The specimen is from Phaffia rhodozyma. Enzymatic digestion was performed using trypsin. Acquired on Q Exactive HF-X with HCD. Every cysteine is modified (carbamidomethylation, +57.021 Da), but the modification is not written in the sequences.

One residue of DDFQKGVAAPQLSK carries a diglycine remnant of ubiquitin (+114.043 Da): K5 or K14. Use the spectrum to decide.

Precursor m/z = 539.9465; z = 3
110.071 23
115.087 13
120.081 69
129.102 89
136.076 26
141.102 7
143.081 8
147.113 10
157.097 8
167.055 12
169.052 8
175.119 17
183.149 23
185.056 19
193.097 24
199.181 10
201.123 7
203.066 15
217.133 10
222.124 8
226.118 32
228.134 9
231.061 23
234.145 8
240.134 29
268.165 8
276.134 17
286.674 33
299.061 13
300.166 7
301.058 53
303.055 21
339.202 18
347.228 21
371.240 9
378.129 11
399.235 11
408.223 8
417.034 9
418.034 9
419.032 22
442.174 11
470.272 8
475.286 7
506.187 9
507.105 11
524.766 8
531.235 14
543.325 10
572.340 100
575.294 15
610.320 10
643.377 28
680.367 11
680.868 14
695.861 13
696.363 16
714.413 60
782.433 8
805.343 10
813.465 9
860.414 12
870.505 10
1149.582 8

Site = K5; peptide = DDFQK(gg)GVAAPQLSK. Looking at y(5)²⁺ at 286.674, y(5) at 572.340 and y(7) at 714.413, the match is with K5, not with K14.

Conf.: 0.99
Labelled peaks: immonium F (120.081), y(1)-H2O (129.102), y(1) (147.113), a(2) (203.066), internal-GVA (228.134), b(2) (231.061), y(2) (234.145), internal-AAP (240.134), y(5)²⁺ (286.674), internal-PQL (339.202), y(3) (347.228), b(3) (378.129), internal-K(gg)GV (399.235), internal-K(gg)GVA (470.272), y(4) (475.286), b(4) (506.187), y(5) (572.340), internal-FQK(gg)G (575.294), y(6) (643.377), y(7) (714.413), b(6) (805.343), y(9) (870.505)